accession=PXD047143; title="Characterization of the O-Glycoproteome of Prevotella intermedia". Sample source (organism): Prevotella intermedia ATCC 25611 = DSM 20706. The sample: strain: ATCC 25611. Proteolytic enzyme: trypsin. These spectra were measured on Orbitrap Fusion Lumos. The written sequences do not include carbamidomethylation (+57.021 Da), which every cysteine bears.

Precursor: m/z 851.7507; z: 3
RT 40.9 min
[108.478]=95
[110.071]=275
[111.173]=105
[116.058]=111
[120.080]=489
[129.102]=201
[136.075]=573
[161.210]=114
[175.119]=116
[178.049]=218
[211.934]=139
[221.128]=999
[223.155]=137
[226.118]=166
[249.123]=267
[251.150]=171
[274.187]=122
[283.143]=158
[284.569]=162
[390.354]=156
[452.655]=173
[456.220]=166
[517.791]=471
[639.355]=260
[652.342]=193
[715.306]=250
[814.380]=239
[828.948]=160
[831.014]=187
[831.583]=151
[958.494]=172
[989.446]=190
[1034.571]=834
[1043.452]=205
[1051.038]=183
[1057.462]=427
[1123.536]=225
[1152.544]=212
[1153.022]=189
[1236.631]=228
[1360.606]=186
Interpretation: HITDTM[Oxidation]VAGDFISDPQAVEHVVR
P(correct): 0.90
PTMs: oxidation on M6; Monoisotopic mass: 2552.2329 Da; Matched intensity: 40%; Bonds covered: 9 of 22; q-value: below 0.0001; Observed mass: 2552.230 Da; Order not shown by the fragments: H1-I2, T3-M6, A8-D10, F11-I12, S13-D14, P15-V18, E19-V21
Peak labels:
175.119 y1
274.187 y2
639.355 y5
1034.571 y9
517.791 y9(2+)
1236.631 y11
251.150 b2
715.306 b6
814.380 b7
1057.462 b10
223.155 a2
110.071 H immonium
120.080 F immonium